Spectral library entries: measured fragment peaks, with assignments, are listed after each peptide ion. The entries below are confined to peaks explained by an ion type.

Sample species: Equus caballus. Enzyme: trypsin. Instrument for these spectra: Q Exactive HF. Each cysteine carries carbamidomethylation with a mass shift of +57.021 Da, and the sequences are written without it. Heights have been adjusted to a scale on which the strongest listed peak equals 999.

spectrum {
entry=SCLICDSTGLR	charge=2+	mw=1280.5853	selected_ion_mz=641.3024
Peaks
(133.04 141) "imm(C(cam))"
(175.12 179) "y_1"
(220.08 92) "a_2"
(248.07 986) "b_2"
(361.15 372) "b_3"
(533.30 443) "y_5"
(808.36 999) "y_7"
(921.44 722) "y_8"
(1034.53 179) "y_9"
}
Estimated confidence: high, 99%

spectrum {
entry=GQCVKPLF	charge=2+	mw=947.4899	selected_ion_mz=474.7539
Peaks
(133.04 340) "imm(C(cam))"
(158.09 101) "a_2"
(166.09 679) "y_1"
(169.06 999) "b_2-NH3"
(186.09 834) "b_2"
(279.17 215) "y_2"
(329.09 142) "b_3-NH3"
(339.24 232) "internal-KPL"
(346.12 197) "b_3"
(376.22 579) "y_3"
(388.20 63) "internal-CVK"
(486.31 129) "y_4-H2O"
(504.32 466) "y_4"
(603.39 57) "y_5"
(670.34 35) "b_6"
(763.42 156) "y_6"
}
Estimated confidence: high, 99%